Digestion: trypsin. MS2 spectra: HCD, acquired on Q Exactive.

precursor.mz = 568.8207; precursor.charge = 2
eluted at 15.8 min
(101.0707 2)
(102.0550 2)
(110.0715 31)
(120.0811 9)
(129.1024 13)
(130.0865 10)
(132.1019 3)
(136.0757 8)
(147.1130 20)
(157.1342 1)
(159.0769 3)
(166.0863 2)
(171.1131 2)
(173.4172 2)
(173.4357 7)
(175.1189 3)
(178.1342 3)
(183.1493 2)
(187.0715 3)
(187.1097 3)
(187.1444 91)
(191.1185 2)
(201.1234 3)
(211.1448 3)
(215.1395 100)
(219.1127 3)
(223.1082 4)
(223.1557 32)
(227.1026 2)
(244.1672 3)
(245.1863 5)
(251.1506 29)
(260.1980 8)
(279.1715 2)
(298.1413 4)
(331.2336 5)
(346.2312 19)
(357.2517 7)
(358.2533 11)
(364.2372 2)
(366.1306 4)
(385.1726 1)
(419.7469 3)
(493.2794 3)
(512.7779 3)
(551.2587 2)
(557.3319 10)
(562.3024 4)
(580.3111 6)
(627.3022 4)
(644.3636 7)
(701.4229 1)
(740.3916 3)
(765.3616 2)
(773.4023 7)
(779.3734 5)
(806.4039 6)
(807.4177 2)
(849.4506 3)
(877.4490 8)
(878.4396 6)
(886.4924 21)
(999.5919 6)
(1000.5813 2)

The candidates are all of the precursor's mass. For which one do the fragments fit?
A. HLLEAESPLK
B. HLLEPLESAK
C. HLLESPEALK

Option C. Matched b and y ions stand at 11 for A, 8 for B and 15 for C.

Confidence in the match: 99%
Peak labels: 147.1130 -> y1+; 260.1980 -> y2+; 331.2336 -> y3+; 557.3319 -> y5+; 279.1715 -> y5++; 644.3636 -> y6+; 773.4023 -> y7+; 886.4924 -> y8+; 999.5919 -> y9+; 251.1506 -> b2+; 364.2372 -> b3+; 493.2794 -> b4+; 580.3111 -> b5+; 806.4039 -> b7+; 877.4490 -> b8+; 129.1024 -> y1-H2O+; 130.0865 -> y1-NH3+; 562.3024 -> b5-H2O+; 223.1557 -> a2+; 849.4506 -> a8+; 298.1413 -> internal PEA; 385.1726 -> internal SPEA; 102.0550 -> E immonium; 110.0715 -> H immonium